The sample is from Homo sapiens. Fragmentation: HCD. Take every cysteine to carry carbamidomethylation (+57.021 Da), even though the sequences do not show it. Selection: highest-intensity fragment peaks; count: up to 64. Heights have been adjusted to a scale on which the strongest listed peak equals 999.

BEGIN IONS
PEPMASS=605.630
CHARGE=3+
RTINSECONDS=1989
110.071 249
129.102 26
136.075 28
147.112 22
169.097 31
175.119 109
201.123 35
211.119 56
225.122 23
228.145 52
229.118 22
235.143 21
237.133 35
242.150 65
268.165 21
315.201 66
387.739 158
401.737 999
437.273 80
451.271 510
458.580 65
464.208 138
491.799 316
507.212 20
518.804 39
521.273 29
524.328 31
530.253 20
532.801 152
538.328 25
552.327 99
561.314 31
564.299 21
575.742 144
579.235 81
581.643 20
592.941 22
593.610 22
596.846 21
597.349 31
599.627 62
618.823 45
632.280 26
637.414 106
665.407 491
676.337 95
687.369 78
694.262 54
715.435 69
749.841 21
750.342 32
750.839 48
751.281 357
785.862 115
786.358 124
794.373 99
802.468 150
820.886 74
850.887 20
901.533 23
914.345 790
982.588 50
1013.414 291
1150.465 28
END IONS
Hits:
  ARPGGIIHVYGDDSSDR - almost certain, 99%
Modified residues: none
Elemental formula: C76H119N25O27
Taxon: Homo sapiens
Neutral mass: 1813.868 Da
Residues the ladder does not order: A1-R2, P3-I6, S14-D16
Assigned peaks:
* 110.071 = immonium H
* 136.075 = immonium Y
* 175.119 = y_1
* 211.119 = b_2-NH3
* 228.145 = b_2
* 237.133 = int(HV)
* 401.737 = b_8²⁺
* 451.271 = b_9²⁺
* 464.208 = y_4
* 507.212 = y_9²⁺
* 524.328 = a_6
* 532.801 = b_10²⁺
* 552.327 = b_6
* 561.314 = b_11²⁺
* 575.742 = y_10²⁺
* 579.235 = y_5
* 599.627 = precursor-H2O³⁺
* 618.823 = b_12²⁺
* 632.280 = y_11²⁺
* 637.414 = a_7
* 665.407 = b_7
* 676.337 = b_13²⁺
* 694.262 = y_6
* 751.281 = y_7
* 785.862 = y_15-NH3²⁺
* 786.358 = y_15-NH3²⁺ iso1
* 794.373 = y_15²⁺
* 802.468 = b_8
* 820.886 = b_16²⁺
* 901.533 = b_9
* 914.345 = y_8
* 1013.414 = y_9
* 1150.465 = y_10